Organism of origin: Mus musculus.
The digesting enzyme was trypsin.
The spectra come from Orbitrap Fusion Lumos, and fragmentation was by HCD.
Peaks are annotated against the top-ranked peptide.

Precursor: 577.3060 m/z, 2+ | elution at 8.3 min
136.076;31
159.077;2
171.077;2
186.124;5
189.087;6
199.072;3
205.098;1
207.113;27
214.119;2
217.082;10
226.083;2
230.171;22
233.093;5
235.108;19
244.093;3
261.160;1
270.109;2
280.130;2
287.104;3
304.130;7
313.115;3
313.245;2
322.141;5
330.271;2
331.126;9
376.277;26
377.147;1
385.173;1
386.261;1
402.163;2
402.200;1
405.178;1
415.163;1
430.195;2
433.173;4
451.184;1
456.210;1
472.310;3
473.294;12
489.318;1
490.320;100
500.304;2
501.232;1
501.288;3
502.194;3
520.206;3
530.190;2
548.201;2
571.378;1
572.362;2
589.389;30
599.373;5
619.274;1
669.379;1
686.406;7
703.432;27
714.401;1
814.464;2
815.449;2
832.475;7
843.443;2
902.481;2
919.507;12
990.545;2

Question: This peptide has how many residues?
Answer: 8 residues.

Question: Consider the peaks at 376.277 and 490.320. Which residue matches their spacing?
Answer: Subtraction gives 114.043, which matches the residue mass of asparagine (N) (114.043).

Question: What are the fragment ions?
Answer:
- y(1) +K(+229.16), 376.277
- y(2) +N, 490.320
- y(3) +V, 589.389
- y(4) +N, 703.432
- y(5) +E, 832.475
- y(6) +S, 919.507
- y(7) +A, 990.545
- b(2) +YA, 235.108
- b(3) +S, 322.141
- b(4) +E, 451.184
- y(2)-18, 472.310
- y(2)-17, 473.294
- y(3)-18, 571.378
- y(3)-17, 572.362
- y(4)-17, 686.406
- y(5)-18, 814.464
- y(5)-17, 815.449
- y(6)-17, 902.481
- b(3)-18, 304.130
- b(4)-18, 433.173
- b(5)-17, 548.201
- a(2), 207.113
- internal-AS, 159.077
- internal-NV-28, 186.124
- internal-SE-28, 189.087
- internal-SE-18, 199.072
- internal-NV, 214.119
- internal-SE, 217.082
- internal-EN-18, 226.083
- internal-EN, 244.093
- internal-SEN-18, 313.115
- internal-SEN, 331.126
- internal-ASEN, 402.163
- internal-SENV, 430.195
- Y immonium, 136.076
- tag ion, 230.171

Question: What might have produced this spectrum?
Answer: YASENVNK(+229.16) (0.99)